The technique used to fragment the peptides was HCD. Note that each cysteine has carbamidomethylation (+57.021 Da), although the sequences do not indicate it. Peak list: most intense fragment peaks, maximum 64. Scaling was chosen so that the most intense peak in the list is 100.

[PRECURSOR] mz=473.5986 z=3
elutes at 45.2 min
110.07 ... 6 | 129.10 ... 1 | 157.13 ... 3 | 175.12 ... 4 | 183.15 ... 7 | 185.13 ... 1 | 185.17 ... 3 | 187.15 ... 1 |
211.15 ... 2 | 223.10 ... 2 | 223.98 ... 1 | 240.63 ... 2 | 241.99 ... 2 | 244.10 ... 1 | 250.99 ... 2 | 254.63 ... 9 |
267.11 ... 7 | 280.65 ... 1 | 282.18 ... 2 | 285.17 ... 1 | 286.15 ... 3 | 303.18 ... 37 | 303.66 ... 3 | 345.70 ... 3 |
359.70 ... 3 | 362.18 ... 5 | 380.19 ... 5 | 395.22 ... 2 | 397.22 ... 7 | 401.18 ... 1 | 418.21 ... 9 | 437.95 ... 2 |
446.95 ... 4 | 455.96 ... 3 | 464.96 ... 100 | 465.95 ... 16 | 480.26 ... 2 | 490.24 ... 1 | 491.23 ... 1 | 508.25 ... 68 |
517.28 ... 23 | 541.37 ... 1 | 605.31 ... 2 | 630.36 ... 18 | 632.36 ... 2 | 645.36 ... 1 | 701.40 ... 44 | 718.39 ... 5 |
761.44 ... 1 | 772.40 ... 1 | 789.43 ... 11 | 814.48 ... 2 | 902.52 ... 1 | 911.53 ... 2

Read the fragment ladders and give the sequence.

Given a precursor m/z of 473.5986 and a charge of 3+, the neutral mass equals 1417.774 Da.

The y series goes from the C-terminus, and its starting value is water plus a proton (19.018):
y1 175.12: +156.10 = R
y2 303.18: +128.06 = Q
y3 418.21: +115.03 = D
y4 517.28: +99.07 = V
y5 630.36: +113.08 = L/I
y6 701.40: +71.04 = A
y7 814.48: +113.08 = L/I
y8 911.53: +97.05 = P
Gap from the last y ion to MH+: 507.25 = a gap (residues unknown)

b series, N-terminal residue first, counted from a proton (1.007):
b2 267.11: +266.10 = perhaps E + H (order unknown)
b3 380.19: +113.08 = L/I
b4 508.25: +128.06 = Q
b5 605.31: +97.06 = P
b6 718.39: +113.08 = L/I
b7 789.43: +71.04 = A
b8 902.52: +113.09 = L/I

These steps get as far as {266.10}LQPLALVDQR, leaving the gaps open. Leu and Ile weigh the same, so both are written L.

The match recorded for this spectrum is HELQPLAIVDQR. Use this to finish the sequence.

The gap of 266.10 is HE, calculated 266.102.
The peptide's calculated mass is 1417.768 Da.

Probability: 0.99
Peaks accounted for: [(175.12, "y1"), (303.18, "y2"), (418.21, "y3"), (517.28, "y4"), (630.36, "y5"), (701.40, "y6"), (814.48, "y7"), (911.53, "y8"), (267.11, "b2"), (380.19, "b3"), (508.25, "b4"), (254.63, "b4^2"), (605.31, "b5"), (718.39, "b6"), (359.70, "b6^2"), (789.43, "b7"), (395.22, "b7^2"), (902.52, "b8"), (285.17, "y2-18"), (286.15, "y2-17"), (401.18, "y3-17"), (632.36, "y11-18^2"), (362.18, "b3-18"), (490.24, "b4-18"), (491.23, "b4-17"), (772.40, "b7-17"), (480.26, "a4"), (761.44, "a7"), (157.13, "int(LA-28)"), (183.15, "int(PL-28)"), (185.13, "int(LA)"), (211.15, "int(PL)"), (244.10, "int(DQ)"), (282.18, "int(PLA)"), (110.07, "immonium H")]